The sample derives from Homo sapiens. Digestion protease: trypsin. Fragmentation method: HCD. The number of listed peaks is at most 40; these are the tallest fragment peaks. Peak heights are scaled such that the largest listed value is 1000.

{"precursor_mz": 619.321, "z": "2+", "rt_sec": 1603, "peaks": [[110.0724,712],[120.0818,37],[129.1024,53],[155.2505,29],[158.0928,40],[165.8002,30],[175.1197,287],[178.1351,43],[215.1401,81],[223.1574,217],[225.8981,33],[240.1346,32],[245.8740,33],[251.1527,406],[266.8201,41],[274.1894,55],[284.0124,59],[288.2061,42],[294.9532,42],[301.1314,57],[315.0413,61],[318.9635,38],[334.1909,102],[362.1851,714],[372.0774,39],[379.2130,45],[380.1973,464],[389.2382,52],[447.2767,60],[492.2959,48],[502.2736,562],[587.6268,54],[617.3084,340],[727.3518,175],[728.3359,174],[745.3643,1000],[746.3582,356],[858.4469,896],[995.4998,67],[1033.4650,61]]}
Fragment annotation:
175.1197,y1
274.1894,y2
502.2736,y4
617.3084,y5
745.3643,y6
858.4469,y7
995.4998,y8
380.1973,b3
158.0928,y1-NH3
727.3518,y6-H2O
728.3359,y6-NH3
362.1851,b3-H2O
215.1401,a2
223.1574,internal-LH-CO
251.1527,internal-LH
379.2130,internal-HLQ
492.2959,internal-LHLQ
110.0724,immonium H
Interpretation: ELHLQDNNVR
Posterior probability: 0.99
PTMs: none
Elemental formula: C51H84N18O18
Monoisotopic mass: 1236.6211 Da
Matched intensity: 82%
Bond coverage: 7 of 9
Precursor neutral mass: 1236.627 Da